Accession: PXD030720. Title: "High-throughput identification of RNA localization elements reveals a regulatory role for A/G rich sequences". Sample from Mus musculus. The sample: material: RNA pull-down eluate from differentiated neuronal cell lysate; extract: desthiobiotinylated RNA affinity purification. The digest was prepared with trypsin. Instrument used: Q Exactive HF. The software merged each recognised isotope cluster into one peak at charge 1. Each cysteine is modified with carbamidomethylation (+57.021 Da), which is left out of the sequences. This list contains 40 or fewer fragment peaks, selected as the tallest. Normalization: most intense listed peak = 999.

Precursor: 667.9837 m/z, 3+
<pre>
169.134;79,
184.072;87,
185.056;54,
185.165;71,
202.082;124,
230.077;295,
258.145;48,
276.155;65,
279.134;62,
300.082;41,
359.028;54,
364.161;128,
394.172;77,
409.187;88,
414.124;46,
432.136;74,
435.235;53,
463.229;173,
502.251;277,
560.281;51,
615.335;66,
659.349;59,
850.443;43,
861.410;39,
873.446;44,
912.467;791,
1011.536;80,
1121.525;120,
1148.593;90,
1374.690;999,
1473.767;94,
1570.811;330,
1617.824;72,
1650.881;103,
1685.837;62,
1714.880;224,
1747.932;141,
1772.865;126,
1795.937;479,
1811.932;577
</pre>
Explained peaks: 202.082 is a2, 230.077 is b2, 258.145 is y2-H2O, 276.155 is y2, 300.082 is b3-NH3, 364.161 is internal PEH, 414.124 is b4-H2O, 432.136 is b4, 463.229 is internal VPEH, 502.251 is y4, 560.281 is internal PVPEH, 615.335 is y5, 659.349 is internal PVPEHV, 912.467 is y8, 1011.536 is y9, 1148.593 is y10, 1374.690 is y12, 1473.767 is y13, 1570.811 is y14, 1685.837 is y15, 1772.865 is y16
Possible sequences: {"NDSDPVPEHVPAELPEEK": "99%"}
Chemical formula: C86H132N22O33 | Error: -1.7 ppm | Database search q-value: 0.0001 | Protein: U3 small nucleolar RNA-associated protein 15 homolog (Utp15, Q8C7V3) | Taxon: Mus musculus